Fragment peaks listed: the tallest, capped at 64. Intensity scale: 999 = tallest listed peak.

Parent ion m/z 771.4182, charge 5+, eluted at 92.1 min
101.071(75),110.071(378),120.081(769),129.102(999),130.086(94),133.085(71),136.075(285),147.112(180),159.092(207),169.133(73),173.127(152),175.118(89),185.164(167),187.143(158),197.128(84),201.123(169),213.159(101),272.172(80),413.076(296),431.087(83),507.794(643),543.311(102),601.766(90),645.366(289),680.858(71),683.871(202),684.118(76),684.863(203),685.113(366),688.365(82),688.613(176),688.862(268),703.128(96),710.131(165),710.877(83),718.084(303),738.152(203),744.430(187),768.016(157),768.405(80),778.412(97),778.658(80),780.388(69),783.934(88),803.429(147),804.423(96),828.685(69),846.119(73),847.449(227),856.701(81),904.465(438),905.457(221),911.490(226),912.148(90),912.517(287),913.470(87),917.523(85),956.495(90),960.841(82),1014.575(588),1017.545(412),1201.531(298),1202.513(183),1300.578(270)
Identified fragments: 175.12 = y1, 645.37 = y5, 744.43 = y6, 904.47 = y7, 1017.55 = y8, 847.45 = y14^2+, 803.43 = y20^3+, 846.12 = y21^3+, 911.49 = y23^3+, 543.31 = b5, 710.88 = y12-NH3^2+, 768.41 = b8-H2O, 956.50 = b10-H2O, 768.02 = p-NH3^5+, 101.07 = imm(Q), 110.07 = imm(H), 120.08 = imm(F), 136.08 = imm(Y)
Likeliest peptide: DSVKIVGSTSFPVKAYVMLHQKSPHVLC(cam)VTQQLR 0.90
PTMs: carbamidomethylation on C28; Calculated monoisotopic mass: 3852.0543 Da; Mass error: +0.1 ppm; Explained intensity: 32%; Cleavages seen: 10 of 33; Species: Homo sapiens; Residues the ladder does not order: D1-I5, V6-F11, P12-V13, A15-H20, Q21-V26, T30-L33

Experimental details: The origin of the sample is Homo sapiens. The sample: material: ejaculated spermatozoa. enzyme=trypsin. Peptides were fragmented with HCD.